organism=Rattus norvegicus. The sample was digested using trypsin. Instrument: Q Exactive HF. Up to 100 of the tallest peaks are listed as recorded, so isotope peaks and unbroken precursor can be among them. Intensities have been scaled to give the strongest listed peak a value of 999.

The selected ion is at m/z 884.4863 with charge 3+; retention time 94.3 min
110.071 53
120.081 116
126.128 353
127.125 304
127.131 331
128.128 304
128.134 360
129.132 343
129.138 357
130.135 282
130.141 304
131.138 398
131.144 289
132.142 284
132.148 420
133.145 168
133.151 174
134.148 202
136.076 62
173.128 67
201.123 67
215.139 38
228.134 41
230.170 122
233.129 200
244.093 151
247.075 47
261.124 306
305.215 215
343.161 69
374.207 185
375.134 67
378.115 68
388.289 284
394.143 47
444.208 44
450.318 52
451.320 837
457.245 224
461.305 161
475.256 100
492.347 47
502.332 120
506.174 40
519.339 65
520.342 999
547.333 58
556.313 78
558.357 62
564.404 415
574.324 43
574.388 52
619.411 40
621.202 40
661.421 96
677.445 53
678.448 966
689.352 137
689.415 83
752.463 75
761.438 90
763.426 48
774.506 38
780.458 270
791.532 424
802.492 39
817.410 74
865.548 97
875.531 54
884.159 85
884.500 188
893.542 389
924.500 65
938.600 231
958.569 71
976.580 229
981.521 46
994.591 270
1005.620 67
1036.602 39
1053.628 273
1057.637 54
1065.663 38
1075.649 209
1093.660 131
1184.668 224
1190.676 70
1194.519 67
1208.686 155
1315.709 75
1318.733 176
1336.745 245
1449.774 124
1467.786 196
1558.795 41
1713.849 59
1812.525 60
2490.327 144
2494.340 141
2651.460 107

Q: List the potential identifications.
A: SK[TMTpro]PYLTVDQMMDFINLK[TMTpro] [99%]

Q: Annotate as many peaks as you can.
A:
m/z 120.081: F immonium
m/z 126.128: tag reporter
m/z 127.125: tag reporter
m/z 127.131: tag reporter
m/z 128.128: tag reporter
m/z 128.134: tag reporter
m/z 129.132: tag reporter
m/z 129.138: tag reporter
m/z 130.135: tag reporter
m/z 130.141: tag reporter
m/z 131.138: tag reporter
m/z 131.144: tag reporter
m/z 132.142: tag reporter
m/z 132.148: tag reporter
m/z 133.145: tag reporter
m/z 133.151: tag reporter
m/z 134.148: tag reporter
m/z 136.076: Y immonium
m/z 173.128: internal TV-CO
m/z 201.123: internal TV
m/z 215.139: internal LT
m/z 228.134: internal IN
m/z 233.129: internal PY-CO
m/z 244.093: internal DQ
m/z 247.075: internal MD
m/z 261.124: internal PY
m/z 305.215: whole tag
m/z 343.161: internal VDQ
m/z 374.207: internal PYL
m/z 375.134: internal DQM
m/z 378.115: internal MMD
m/z 394.143: internal MDF
m/z 444.208: internal TVDQ
m/z 451.320: y1
m/z 475.256: internal PYLT
m/z 492.347: a2
m/z 502.332: b2-H2O
m/z 506.174: internal DQMM
m/z 520.342: b2
m/z 547.333: b7²⁺
m/z 564.404: y2
m/z 574.324: internal PYLTV
m/z 661.421: y3-NH3
m/z 678.448: y3
m/z 689.352: internal PYLTVD
m/z 752.463: a4
m/z 763.426: b4-NH3
m/z 774.506: y4-NH3
m/z 780.458: b4
m/z 791.532: y4
m/z 865.548: a5
m/z 875.531: b5-H2O
m/z 893.542: b5
m/z 938.600: y5
m/z 976.580: b6-H2O
m/z 994.591: b6
m/z 1036.602: y6-NH3
m/z 1053.628: y6
m/z 1065.663: a7
m/z 1075.649: b7-H2O
m/z 1093.660: b7
m/z 1184.668: y7
m/z 1190.676: b8-H2O
m/z 1208.686: b8
m/z 1315.709: y8
m/z 1318.733: b9-H2O
m/z 1336.745: b9
m/z 1449.774: b10-H2O
m/z 1467.786: b10
m/z 1558.795: y10
m/z 1713.849: b12
m/z 2651.460: precursor

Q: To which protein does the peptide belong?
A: 1-phosphatidylinositol 4,5-bisphosphate phosphodiesterase beta-1 (Plcb1, P10687), residues 236 to 252.

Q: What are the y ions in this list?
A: y1, y2, y3, y4, y5, y6, y7, y8 and y10.